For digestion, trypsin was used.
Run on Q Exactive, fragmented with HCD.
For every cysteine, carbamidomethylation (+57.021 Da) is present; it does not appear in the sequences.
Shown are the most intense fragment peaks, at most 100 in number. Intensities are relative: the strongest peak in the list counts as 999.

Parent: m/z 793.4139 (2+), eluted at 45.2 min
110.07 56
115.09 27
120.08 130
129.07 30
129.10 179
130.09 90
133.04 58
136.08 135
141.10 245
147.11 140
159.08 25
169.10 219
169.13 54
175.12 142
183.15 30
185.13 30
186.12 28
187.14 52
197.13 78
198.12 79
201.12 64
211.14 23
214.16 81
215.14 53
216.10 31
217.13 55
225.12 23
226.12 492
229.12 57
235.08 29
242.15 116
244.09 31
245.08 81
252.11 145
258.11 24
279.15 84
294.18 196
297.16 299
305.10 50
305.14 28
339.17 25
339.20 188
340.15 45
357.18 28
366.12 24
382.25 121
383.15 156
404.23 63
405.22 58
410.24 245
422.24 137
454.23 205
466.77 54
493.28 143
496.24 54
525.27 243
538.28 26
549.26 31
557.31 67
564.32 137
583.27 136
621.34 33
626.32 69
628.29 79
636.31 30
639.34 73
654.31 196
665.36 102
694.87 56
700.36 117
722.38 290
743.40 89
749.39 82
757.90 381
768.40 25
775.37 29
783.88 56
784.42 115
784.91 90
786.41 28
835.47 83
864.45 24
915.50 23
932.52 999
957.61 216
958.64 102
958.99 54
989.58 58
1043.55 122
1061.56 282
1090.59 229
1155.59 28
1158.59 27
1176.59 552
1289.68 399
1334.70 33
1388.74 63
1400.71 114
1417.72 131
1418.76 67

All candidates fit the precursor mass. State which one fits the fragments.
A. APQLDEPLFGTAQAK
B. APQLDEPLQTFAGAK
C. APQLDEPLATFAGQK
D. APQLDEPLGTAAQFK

Best fit: D
Ion types: b and y; matched: 16 for A, 17 for B, 16 for C and 21 for D.

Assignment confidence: 0.99
Ions assigned: imm F = 120.08 | y1-H2O = 129.10 | y1-NH3 = 130.09 | a2 = 141.10 | y1 = 147.11 | internal GT = 159.08 | b2 = 169.10 | internal PL-CO = 183.15 | internal PQ-CO = 198.12 | internal LD-CO = 201.12 | internal PL = 211.14 | internal QL-CO = 214.16 | internal PQ = 226.12 | internal LD = 229.12 | internal QL = 242.15 | internal DE = 245.08 | b3-H2O = 279.15 | y2 = 294.18 | b3 = 297.16 | internal PQL = 339.20 | internal QLD = 357.18 | a4 = 382.25 | y3-H2O = 404.23 | y3-NH3 = 405.22 | b4 = 410.24 | y3 = 422.24 | internal PQLD = 454.23 | y9++ = 466.77 | y4 = 493.28 | b5 = 525.27 | y5 = 564.32 | internal PQLDE = 583.27 | a6 = 626.32 | b6 = 654.31 | y6 = 665.36 | y13-H2O++ = 700.36 | y7 = 722.38 | y14-NH3++ = 749.39 | y14++ = 757.90 | y8 = 835.47 | b8 = 864.45 | y9-NH3 = 915.50 | y9 = 932.52 | y10-H2O = 1043.55 | y10 = 1061.56 | y11 = 1176.59 | y12 = 1289.68 | y13-NH3 = 1400.71 | y13 = 1417.72